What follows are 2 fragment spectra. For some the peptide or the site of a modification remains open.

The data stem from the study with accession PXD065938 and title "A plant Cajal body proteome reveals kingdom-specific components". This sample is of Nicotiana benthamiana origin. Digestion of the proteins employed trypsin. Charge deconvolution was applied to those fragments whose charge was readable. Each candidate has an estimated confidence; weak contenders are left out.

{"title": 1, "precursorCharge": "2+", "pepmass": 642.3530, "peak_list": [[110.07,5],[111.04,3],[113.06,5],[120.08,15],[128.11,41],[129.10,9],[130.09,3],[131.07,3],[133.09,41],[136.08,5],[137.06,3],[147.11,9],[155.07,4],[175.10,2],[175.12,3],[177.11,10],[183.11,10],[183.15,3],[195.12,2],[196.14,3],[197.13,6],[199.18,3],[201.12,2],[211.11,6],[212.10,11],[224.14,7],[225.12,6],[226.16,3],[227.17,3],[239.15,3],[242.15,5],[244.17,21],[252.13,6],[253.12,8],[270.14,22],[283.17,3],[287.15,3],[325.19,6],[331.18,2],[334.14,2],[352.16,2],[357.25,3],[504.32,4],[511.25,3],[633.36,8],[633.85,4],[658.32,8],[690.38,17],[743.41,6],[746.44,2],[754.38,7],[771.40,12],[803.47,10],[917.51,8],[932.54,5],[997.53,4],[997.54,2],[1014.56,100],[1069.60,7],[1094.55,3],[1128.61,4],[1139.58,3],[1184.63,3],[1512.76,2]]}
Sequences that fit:
1. [Acetyl]-INPNIGEFLPK (80%)
Measured neutral mass: 1282.691 Da
Fragment annotation: y(1) = 147.11 | y(2) = 244.17 | y(3) = 357.25 | y(4) = 504.32 | y(5) = 633.36 | y(6) = 690.38 | y(7) = 803.47 | y(8) = 917.51 | y(9) = 1014.56 | y(10) = 1128.61 | b(2) = 270.14 | y(1)-H2O = 129.10 | y(1)-NH3 = 130.09 | y(2)-H2O = 226.16 | y(9)-NH3 = 997.53 | b(2)-H2O = 252.13 | b(2)-NH3 = 253.12 | a(1) = 128.11 | a(2) = 242.15 | parent-NH3++ = 633.85 | int. NP = 212.10 | int. PNI = 325.19 | int. GEF = 334.14 | int. PNIGEF = 658.32 | F immonium = 120.08

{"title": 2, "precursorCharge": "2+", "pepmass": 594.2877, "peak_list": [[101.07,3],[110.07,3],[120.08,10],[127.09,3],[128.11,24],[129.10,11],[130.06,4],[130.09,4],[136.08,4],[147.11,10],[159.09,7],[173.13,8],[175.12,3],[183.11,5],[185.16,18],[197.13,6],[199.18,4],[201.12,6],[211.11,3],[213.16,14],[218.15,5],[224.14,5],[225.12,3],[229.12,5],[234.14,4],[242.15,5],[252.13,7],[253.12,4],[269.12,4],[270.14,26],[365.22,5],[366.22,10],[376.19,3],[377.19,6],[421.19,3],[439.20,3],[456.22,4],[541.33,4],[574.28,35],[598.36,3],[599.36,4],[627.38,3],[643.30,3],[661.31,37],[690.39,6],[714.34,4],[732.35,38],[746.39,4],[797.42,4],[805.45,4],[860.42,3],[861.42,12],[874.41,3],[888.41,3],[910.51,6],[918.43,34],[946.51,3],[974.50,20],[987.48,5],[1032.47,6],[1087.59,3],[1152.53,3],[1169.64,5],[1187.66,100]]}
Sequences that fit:
1. [Acetyl]-LNWASPGSGEK (75%)
Measured neutral mass: 1186.561 Da
Fragment annotation: y(1) = 147.11 | y(6) = 574.28 | y(7) = 661.31 | y(8) = 732.35 | y(9) = 918.43 | y(10) = 1032.47 | b(2) = 270.14 | b(3) = 456.22 | y(1)-H2O = 129.10 | y(1)-NH3 = 130.09 | y(7)-H2O = 643.30 | y(8)-H2O = 714.34 | b(2)-H2O = 252.13 | b(2)-NH3 = 253.12 | b(3)-NH3 = 439.20 | a(1) = 128.11 | a(2) = 242.15 | W immonium = 159.09